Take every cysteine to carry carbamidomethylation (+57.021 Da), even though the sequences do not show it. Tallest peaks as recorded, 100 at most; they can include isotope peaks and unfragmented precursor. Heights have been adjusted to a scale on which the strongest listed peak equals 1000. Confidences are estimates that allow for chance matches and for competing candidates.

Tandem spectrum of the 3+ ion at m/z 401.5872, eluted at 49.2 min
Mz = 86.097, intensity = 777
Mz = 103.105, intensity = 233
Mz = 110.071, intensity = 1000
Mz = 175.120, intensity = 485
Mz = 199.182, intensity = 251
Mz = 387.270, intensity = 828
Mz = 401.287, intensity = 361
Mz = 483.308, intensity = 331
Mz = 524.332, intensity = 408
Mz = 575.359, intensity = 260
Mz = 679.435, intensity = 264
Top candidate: NRVIPVHVLR
Est. probability: 45%
Alternatives: NRVLPVHVLR, probability 45%
I/L variants: identical fragment masses.
Peak identities under the best match: 86.097 [immonium L/I] | 110.071 [immonium H] | 175.120 [y1] | 387.270 [y3] | 483.308 [b4] | 524.332 [y4] | 679.435 [b6]

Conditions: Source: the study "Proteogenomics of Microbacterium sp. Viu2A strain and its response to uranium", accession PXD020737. The analysed material came from Microbacterium sp. Sample details: strain: Viu2A. Digestion: trypsin. Measured on Q Exactive HF.